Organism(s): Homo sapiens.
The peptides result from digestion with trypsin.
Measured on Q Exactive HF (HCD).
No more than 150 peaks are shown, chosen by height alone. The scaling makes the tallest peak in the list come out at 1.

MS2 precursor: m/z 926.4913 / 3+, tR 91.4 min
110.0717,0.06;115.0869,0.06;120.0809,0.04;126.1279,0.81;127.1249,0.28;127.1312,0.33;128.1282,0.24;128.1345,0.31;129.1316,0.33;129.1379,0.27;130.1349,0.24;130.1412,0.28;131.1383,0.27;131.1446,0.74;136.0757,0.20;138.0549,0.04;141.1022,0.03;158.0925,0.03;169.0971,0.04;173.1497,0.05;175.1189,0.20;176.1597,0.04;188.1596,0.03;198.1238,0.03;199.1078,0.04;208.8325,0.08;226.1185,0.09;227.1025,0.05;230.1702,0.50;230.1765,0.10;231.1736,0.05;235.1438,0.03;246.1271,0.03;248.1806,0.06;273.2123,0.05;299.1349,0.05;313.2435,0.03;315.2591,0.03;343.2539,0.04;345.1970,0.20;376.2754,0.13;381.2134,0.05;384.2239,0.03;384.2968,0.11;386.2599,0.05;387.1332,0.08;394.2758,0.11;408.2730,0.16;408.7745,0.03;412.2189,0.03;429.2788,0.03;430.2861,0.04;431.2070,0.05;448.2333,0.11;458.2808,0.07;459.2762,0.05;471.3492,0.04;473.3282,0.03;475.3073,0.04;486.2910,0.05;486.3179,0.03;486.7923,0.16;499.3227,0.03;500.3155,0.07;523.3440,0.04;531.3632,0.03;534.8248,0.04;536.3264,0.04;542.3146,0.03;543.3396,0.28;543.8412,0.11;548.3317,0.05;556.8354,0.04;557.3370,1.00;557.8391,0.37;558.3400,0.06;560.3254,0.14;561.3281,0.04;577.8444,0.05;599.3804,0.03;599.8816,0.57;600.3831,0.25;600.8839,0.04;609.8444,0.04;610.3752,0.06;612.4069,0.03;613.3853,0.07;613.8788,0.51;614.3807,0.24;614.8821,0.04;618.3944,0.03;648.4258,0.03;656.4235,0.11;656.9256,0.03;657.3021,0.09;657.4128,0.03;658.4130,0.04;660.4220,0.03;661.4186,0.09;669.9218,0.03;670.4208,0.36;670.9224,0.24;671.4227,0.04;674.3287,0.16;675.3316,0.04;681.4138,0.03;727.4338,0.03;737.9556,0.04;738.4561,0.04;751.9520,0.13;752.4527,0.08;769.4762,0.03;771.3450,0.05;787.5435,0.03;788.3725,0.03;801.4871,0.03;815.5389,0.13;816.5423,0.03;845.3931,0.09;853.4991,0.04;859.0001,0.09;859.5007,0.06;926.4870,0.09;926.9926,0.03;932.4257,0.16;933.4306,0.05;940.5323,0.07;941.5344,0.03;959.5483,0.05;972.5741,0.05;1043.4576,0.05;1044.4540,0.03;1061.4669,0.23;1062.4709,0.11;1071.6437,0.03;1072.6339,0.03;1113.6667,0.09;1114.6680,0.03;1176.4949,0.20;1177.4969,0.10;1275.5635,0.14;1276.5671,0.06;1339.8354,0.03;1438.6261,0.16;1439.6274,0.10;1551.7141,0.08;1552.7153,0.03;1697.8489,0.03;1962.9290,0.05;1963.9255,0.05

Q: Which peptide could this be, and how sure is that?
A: (tmt)-DLK(tmt)PSNILYVDESGNPEC(cam)LR [high, 99%]

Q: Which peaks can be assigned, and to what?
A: y1 175.12, y3 448.23, y5 674.33, y6 788.37, y7 845.39, y8 932.43, y9 1061.47, y10 1176.49, y11 1275.56, y12 1438.63, y13 1551.71, y17 1962.93, b1 345.20, b2 458.28, b3 815.54, b3 2+ 408.27, b5 2+ 500.32, b6 1113.67, b6 2+ 557.34, b7 2+ 613.88, b8 1339.84, b8 2+ 670.42, b9 2+ 751.95, b10 2+ 801.49, b11 2+ 859.00, y1-NH3 158.09, y3-NH3 431.21, y5-NH3 657.30, y6-NH3 771.35, y9-H2O 1043.46, b6-H2O 2+ 548.33, b8-H2O 2+ 661.42, a2 430.29, a3 787.54, prec 3+ 926.49, int. PE-CO 199.11, int. PE 227.10, int. PSN 299.13, int. PEC(cam) 387.13, int. PSNI 412.22, int. LK(tmt) 471.35, immonium Y 136.08, cleaved tag 230.17, reporter 126.13, reporter 127.12, reporter 127.13, reporter 128.13, reporter 128.13, reporter 129.13, reporter 129.14, reporter 130.13, reporter 130.14, reporter 131.14, reporter 131.14, cleaved tag iso1 231.17, b3 2+ iso1 408.77, b6 2+ iso1 557.84, b6 2+ iso2 558.34, b7 2+ iso1 614.38, b7 2+ iso2 614.88, b8 2+ iso1 670.92, b8 2+ iso2 671.42, y5 iso1 675.33, b9 2+ iso1 752.45, b3 iso1 816.54, b11 2+ iso1 859.50, y8 iso1 933.43, y9-H2O iso1 1044.45, y9 iso1 1062.47, b6 iso1 1114.67, y10 iso1 1177.50, y11 iso1 1276.57, y12 iso1 1439.63, y13 iso1 1552.72, y17 iso1 1963.93

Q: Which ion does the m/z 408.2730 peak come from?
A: The signal at m/z 408.2730 is annotated b3 2+: the first 3 residues (DLK), charge 2+.

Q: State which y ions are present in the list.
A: y1, y3, y5, y6, y7, y8, y9, y10, y11, y12, y13 and y17.

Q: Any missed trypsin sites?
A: No missed sites.